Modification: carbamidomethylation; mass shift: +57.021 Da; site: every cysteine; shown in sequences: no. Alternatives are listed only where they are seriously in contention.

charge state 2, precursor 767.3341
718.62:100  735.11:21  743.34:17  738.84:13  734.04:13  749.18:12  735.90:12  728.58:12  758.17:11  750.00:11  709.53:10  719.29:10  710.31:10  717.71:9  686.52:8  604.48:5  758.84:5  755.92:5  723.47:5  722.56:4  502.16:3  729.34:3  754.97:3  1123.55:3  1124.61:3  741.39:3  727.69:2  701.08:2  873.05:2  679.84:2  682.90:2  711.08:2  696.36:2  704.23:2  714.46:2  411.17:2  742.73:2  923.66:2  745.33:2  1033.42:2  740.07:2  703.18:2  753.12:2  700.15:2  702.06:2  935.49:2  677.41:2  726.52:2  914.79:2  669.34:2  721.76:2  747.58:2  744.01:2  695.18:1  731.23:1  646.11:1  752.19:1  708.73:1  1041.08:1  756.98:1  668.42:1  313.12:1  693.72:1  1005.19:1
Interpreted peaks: p-H3PO4^2 = 718.62; p-H2O^2 = 758.17; y6 = 709.53; y10 = 1123.55; y10 13C = 1124.61; b6 = 696.36; b3 = 411.17; b3-H3PO4 = 313.12
Candidate sequences: {"SRS(+79.97)PSTESQLM(+15.99)SK": "fair", "S(+79.97)RSPSTESQLM(+15.99)SK": "speculative"}
The fragments leave the site open.
Protein match: Beta-adducin (Add2, Q9QYB8)
Location: 528-540
Precursor neutral mass: 1532.654 Da

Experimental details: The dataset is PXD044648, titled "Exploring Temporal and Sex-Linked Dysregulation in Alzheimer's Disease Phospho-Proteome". Organism: Mus musculus. The sample: material: hippocampus; time: 9 months of age; extract: TiO2-enriched phosphopeptides. Digestion: trypsin. Run on LTQ Orbitrap Elite, fragmented with CID. Low-resolution MS/MS; allow 0.5 m/z on fragment masses.